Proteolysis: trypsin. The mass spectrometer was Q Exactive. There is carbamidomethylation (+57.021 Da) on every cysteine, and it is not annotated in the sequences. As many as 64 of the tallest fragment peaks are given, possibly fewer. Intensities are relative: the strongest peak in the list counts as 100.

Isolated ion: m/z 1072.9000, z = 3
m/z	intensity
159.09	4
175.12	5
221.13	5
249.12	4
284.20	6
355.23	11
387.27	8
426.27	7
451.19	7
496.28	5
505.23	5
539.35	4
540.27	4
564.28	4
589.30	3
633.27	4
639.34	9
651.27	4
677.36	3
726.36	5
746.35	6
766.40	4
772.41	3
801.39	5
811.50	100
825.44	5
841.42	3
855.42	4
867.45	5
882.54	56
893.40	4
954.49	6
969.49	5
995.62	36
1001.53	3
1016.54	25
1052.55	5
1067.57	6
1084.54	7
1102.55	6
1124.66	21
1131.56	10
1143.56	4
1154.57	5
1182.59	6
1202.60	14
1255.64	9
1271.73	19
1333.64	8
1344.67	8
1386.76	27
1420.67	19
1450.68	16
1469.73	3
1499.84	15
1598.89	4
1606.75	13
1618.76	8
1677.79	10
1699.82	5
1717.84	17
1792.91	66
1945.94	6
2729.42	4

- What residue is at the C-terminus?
  Arginine [R].

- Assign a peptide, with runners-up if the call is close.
  TFSEWLESVKENPAVIDFELAPIVDLVR (99%)

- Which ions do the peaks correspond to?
  159.09 -> immonium W | 175.12 -> y1+ | 221.13 -> a2+ | 249.12 -> b2+ | 284.20 -> AVI internal | 387.27 -> y3+ | 496.28 -> PAVID internal | 505.23 -> IDFE internal | 633.27 -> b5-H2O+ | 651.27 -> b5+ | 746.35 -> b6-H2O+ | 811.50 -> y7+ | 882.54 -> y8+ | 893.40 -> b7+ | 995.62 -> y9+ | 1124.66 -> y10+ | 1271.73 -> y11+ | 1386.76 -> y12+ | 1450.68 -> b12+ | 1499.84 -> y13+ | 1598.89 -> y14+ | 1618.76 -> b14+ | 1699.82 -> b15-H2O+ | 1717.84 -> b15+ | 1945.94 -> b17+

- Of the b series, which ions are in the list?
  b2, b5, b7, b12, b14, b15 and b17.

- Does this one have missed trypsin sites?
  The chain stayed uncut after K10, which makes 1.